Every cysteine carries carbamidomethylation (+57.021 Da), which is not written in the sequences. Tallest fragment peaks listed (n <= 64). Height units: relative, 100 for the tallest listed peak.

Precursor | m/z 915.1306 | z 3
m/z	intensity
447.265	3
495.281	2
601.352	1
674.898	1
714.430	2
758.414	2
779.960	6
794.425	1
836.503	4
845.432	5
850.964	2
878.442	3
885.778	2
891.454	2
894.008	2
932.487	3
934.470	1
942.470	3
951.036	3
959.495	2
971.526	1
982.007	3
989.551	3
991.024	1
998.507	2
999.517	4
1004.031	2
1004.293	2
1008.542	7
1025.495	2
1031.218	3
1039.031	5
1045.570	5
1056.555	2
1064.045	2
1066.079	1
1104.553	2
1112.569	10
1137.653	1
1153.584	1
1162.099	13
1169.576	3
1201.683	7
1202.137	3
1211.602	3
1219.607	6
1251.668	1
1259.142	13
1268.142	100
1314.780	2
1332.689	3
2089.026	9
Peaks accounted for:
447.265,y4
989.551,y9
495.281,y9++
794.425,y14++
850.964,y15++ +L
982.007,y17++ +MM
1039.031,y18++ +N
1112.569,y19++ +F
1162.099,y20++ +V
1219.607,y21++ +D
1268.142,y22++ +P
891.454,y23+++ +H
758.414,y7-H2O
971.526,y9-H2O
1153.584,y20-NH3++
1259.142,y22-H2O++
Interpretation: AHPDVFNMMLQILEDGRLTDSKGR (0.90)
Molecular formula: C117H191N35O37S2
Precursor error: +4.3 ppm
Explained intensity: 61%
Backbone bonds with an ion: 11 of 23
Order taken from the database: Q11-D15, G16-D20, S21-R24

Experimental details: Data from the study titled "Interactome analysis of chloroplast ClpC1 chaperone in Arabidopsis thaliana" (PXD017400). The sample was taken from Arabidopsis thaliana. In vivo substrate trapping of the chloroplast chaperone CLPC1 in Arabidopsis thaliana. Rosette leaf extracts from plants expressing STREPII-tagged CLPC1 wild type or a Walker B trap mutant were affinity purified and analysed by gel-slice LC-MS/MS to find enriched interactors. Sample details: material: rosette leaf, StrepTactin affinity eluate. Digestion enzyme: trypsin. Instrument: Q Exactive.